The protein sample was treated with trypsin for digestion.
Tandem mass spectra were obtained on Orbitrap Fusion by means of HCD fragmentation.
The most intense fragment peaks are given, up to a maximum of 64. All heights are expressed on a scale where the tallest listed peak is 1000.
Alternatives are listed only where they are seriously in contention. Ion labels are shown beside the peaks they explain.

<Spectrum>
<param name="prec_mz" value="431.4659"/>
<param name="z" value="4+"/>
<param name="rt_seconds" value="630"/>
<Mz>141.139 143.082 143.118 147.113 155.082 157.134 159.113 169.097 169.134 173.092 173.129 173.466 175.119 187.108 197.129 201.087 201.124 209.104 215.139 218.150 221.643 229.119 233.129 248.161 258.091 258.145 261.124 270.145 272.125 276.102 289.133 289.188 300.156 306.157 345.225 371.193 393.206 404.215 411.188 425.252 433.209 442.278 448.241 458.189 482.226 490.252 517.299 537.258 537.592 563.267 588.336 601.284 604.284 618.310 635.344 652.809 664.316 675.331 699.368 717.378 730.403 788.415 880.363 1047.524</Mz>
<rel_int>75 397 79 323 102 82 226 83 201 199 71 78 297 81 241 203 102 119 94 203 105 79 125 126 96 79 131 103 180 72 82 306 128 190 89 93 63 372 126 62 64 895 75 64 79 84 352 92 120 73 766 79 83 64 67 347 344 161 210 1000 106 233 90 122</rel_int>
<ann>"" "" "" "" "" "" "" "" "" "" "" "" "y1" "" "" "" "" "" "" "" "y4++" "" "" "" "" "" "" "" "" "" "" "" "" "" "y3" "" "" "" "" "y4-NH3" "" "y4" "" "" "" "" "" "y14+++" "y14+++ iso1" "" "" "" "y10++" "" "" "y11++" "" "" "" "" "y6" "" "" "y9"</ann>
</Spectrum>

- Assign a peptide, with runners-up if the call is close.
  #1 LPAHPC(cam)STEC(cam)KPAVR [confident, 99%]

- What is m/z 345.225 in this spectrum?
  The peak at m/z 345.225 is the ion y3, which here means the last 3 residues (AVR), charge 1+.